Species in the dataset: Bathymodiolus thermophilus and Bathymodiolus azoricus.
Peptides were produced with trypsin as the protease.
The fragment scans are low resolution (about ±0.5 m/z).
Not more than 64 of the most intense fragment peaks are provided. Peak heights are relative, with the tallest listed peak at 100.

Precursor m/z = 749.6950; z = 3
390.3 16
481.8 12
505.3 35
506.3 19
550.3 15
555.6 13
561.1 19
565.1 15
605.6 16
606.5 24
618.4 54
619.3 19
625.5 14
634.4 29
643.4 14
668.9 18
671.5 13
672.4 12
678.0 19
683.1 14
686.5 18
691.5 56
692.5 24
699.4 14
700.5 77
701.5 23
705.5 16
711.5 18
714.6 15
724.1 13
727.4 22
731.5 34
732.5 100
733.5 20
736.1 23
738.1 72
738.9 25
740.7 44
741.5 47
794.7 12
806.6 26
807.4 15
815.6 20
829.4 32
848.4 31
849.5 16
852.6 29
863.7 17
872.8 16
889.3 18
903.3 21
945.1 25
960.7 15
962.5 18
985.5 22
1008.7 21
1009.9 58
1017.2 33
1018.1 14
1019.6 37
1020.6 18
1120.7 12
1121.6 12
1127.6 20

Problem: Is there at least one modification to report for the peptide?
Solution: No modification to report.

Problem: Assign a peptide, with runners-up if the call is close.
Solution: {"VDNNTVEHAFTGNVMIDATAK": "confident, 99%"}

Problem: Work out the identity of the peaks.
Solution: 390.3 -> y4 | 505.3 -> y5 | 561.1 -> y11++ | 618.4 -> y6 | 619.3 -> y6 isotope | 634.4 -> y12++ or b12-H2O++ | 643.4 -> b6 or b12++ | 691.5 -> b13-H2O++ | 700.5 -> b13++ | 738.1 -> y14++ | 815.6 -> b15++ | 848.4 -> y8 | 849.5 -> y8 isotope | 852.6 -> y16++ | 903.3 -> y17++ | 962.5 -> y9 or b9-H2O | 1017.2 -> y19++ | 1019.6 -> y10 | 1020.6 -> y10 isotope | 1120.7 -> y11 | 1127.6 -> b10

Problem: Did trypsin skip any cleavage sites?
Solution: The peptide contains none.

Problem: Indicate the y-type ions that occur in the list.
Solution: y4, y5, y6, y8, y10, y11, y14, y16, y17 and y19.

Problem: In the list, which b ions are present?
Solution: b10, b13 and b15.